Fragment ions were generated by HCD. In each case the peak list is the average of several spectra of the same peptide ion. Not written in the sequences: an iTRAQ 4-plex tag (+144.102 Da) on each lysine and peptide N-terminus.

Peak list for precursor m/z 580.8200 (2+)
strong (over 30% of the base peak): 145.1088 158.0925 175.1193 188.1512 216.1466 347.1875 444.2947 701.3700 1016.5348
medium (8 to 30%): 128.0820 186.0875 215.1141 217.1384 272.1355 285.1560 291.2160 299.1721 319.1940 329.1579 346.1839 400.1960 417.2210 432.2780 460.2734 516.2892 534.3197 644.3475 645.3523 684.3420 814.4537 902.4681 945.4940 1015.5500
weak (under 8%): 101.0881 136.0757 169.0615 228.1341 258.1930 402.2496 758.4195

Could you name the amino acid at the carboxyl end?
Arginine, symbol R.

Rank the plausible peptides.
AMIGQVAGGGR
Chance of being right: 99%
Next best: -

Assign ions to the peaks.
| m/z | ion |
|---|---|
| 145.1088 | intact tag |
| 158.0925 | y1-NH3 |
| 175.1193 | y1 |
| 186.0875 | GQ internal |
| 188.1512 | a1 |
| 215.1141 | y2-NH3 |
| 216.1466 | b1 |
| 228.1341 | QV internal |
| 272.1355 | y3-NH3 |
| 285.1560 | GQV internal |
| 299.1721 | IGQ internal |
| 319.1940 | a2 |
| 329.1579 | y4-NH3 |
| 346.1839 | y4 |
| 347.1875 | b2 |
| 400.1960 | y5-NH3 |
| 417.2210 | y5 |
| 432.2780 | a3 |
| 460.2734 | b3 |
| 516.2892 | y6 |
| 644.3475 | y7 |
| 645.3523 | b5 |
| 684.3420 | y8-NH3 |
| 701.3700 | y8 |
| 814.4537 | y9 |
| 945.4940 | y10 |

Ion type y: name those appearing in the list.
y1, y4, y5, y6, y7, y8, y9 and y10.